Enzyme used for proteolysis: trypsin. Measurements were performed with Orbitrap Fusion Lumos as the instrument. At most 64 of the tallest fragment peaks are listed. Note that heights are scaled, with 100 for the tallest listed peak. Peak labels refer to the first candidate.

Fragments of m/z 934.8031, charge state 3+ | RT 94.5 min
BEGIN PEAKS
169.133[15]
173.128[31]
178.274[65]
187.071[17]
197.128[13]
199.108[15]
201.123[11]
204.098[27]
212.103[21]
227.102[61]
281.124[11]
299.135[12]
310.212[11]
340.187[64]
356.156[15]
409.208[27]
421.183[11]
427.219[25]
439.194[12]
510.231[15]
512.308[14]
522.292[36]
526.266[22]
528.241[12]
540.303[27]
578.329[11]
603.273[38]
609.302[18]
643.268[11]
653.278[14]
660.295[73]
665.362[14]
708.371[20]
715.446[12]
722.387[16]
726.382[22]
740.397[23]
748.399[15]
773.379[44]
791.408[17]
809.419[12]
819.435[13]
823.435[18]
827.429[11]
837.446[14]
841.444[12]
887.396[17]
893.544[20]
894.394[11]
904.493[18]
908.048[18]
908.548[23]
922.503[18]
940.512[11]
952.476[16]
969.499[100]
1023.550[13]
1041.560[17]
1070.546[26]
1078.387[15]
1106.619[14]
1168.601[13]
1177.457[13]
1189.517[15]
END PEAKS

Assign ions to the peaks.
{"y10+": 969.499, "y7+": 660.295, "LPE internal": 340.187, "PE internal": 227.102, "y8+": 773.379, "y6+": 603.273, "b5-H2O+": 522.292, "a2+": 173.128, "y2+": 204.098, "b4-H2O+": 409.208, "b5+": 540.303, "y11+": 1070.546, "b4+": 427.219, "PEIWTL internal": 740.397, "b6+": 726.382, "PEIW internal": 526.266, "PN internal": 212.103, "b6-H2O+": 708.371, "b8-H2O+": 922.503, "b9+": 1041.560, "y2-NH3+": 187.071, "y10-NH3+": 952.476, "PV-CO internal": 169.133, "GPNS internal": 356.156, "TP internal": 199.108, "a5+": 512.308, "PV internal": 197.128, "b9-H2O+": 1023.550, "b7-H2O+": 809.419, "PNS internal": 299.135, "PVLGPN internal": 578.329, "b7+": 827.429, "b2+": 201.123, "PNS-H2O internal": 281.124, "y7-NH3+": 643.268, "PVL internal": 310.212, "b8+": 940.512}

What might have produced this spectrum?
SLPEIWTLTYQQNSATPVLGPNSTAN - high

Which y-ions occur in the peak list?
y2, y6, y7, y8, y10 and y11.

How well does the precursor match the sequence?
The theoretical value, m/z 934.8030, yields a relative error of +0.1 ppm.